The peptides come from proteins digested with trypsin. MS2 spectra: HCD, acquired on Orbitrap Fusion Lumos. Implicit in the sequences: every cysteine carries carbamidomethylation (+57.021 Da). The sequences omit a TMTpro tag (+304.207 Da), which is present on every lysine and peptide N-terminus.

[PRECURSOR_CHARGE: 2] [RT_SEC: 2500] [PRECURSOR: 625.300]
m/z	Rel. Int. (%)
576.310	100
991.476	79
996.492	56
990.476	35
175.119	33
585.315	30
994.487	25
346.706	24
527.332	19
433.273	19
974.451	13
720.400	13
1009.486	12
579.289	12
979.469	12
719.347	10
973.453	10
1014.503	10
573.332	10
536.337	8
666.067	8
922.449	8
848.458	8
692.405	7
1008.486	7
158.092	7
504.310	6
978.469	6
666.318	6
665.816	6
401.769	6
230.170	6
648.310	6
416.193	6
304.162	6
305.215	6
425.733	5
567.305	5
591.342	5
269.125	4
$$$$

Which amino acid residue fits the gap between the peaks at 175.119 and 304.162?
The gap is 129.043, which matches glutamate (E), residue mass 129.043.

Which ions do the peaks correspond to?
158.092 = y1-NH3 | 175.119 = y1 | 304.162 = y2 | 305.215 = whole tag | 433.273 = b1 | 504.310 = b2 | 573.332 = b3-H3PO4 | 576.310 = prec-H3PO4^2 | 579.289 = y4 | 648.310 = y5-H3PO4 | 719.347 = y6-H3PO4 | 720.400 = b4-H3PO4 | 848.458 = b5-H3PO4

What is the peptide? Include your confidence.
QAS(+79.97)FQER [very strong, 99%]